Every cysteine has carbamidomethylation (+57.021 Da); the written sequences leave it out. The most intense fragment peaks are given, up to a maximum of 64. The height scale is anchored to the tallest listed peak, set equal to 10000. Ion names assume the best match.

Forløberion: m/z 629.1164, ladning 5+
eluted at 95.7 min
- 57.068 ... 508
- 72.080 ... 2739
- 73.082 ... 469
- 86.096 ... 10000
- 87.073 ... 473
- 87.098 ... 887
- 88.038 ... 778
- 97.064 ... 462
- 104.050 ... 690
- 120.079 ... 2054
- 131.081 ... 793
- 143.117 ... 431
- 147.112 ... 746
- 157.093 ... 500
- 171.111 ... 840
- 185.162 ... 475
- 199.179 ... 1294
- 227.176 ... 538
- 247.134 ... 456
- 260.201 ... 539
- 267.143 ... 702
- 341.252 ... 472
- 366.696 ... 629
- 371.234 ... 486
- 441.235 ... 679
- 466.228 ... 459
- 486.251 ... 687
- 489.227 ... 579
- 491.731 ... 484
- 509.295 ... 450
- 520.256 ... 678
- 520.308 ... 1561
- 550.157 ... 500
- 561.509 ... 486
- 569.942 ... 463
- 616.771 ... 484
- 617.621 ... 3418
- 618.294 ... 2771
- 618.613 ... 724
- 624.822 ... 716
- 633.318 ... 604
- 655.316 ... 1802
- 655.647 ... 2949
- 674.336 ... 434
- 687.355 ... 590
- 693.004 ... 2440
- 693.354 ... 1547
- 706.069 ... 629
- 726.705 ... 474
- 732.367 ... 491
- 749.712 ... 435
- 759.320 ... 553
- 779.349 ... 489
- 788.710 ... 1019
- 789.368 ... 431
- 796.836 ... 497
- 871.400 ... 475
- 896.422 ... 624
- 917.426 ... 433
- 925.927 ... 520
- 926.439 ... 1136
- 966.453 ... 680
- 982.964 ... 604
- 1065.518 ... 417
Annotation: 72.080 imm(V), 73.082 imm(V)+i, 86.096 imm(L/I), 87.098 imm(L/I)+i, 88.038 imm(D), 120.079 imm(F), 143.117 a2, 147.112 y1, 171.111 b2, 260.201 y2, 366.696 y6^2, 371.234 b4, 486.251 b5, 520.308 y4, 617.621 y16^3, 633.318 b6, 655.316 y17^3, 655.647 y17^3+i, 693.004 y18^3, 749.712 y20^3, 789.368 y13^2, 917.426 y16-NH3^2, 925.927 y16^2, 966.453 b9, 1065.518 b10
Plausible peptides:
1. LGLSDFFDAVIIGSECDHAKPHPDPYLK (high)
PTMs: only the fixed ones
Molecular formula: C143H213N35O43S
Calculated mass: 3140.5277 Da
Share of listed intensity explained: 58%
Backbone bonds with an ion: 14 of 27
Source protein: Phosphorylated carbohydrates phosphatase (L484_023341, W9S5E8)
Position in protein: 145-172

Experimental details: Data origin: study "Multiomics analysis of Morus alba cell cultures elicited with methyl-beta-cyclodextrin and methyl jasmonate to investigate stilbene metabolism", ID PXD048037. The material is from Morus alba. Proteolysis was carried out with trypsin. Recorded with CID fragmentation (instrument: 6550 iFunnel Q-TOF LC/MS).